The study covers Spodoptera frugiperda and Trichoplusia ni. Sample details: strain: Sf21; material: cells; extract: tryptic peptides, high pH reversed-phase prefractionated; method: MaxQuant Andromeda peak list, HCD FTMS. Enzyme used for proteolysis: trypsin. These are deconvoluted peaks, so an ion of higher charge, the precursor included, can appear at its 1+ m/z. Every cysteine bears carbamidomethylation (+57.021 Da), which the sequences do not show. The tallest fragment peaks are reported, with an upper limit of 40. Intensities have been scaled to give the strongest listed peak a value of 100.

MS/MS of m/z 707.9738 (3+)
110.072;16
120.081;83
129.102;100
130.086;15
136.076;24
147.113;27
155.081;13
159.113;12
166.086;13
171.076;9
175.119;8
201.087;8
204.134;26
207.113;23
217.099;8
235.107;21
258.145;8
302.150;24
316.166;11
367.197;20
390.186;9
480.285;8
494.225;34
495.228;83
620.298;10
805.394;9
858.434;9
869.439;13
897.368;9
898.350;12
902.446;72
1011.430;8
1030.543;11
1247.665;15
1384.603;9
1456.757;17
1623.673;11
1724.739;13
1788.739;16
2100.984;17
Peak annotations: 129.102 (y1-H2O), 120.081 (imm(F)), 147.113 (y1), 204.134 (y2), 136.076 (imm(Y)), 207.113 (a2), 235.107 (b2), 367.197 (y3), 110.072 (imm(H)), 1788.739 (y14), 130.086 (y1-NH3), 869.439 (y7), 1724.739 (y14-CH4SO), 898.350 (b7), 316.166 (b3-H2O), 1384.603 (y11), 217.099 (b2-H2O), 480.285 (y4)
Best match: FSVM[Oxidation]QECMSHYPELYGK
How sure: 0.85
Other candidates: FSVMQECM[Oxidation]SHYPELYGK (prob. 0.10)
PTMs: oxidation on M4
Molecular formula: C93H136N22O29S3
Precursor mass error: -0.5 ppm
Intensity explained: 52%
Bond coverage: 9 of 16
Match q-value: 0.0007
Neutral mass: 2120.900 Da
Order not fixed by the main ion series: F1-S2, M4-E6, M8-H10, Y11-E13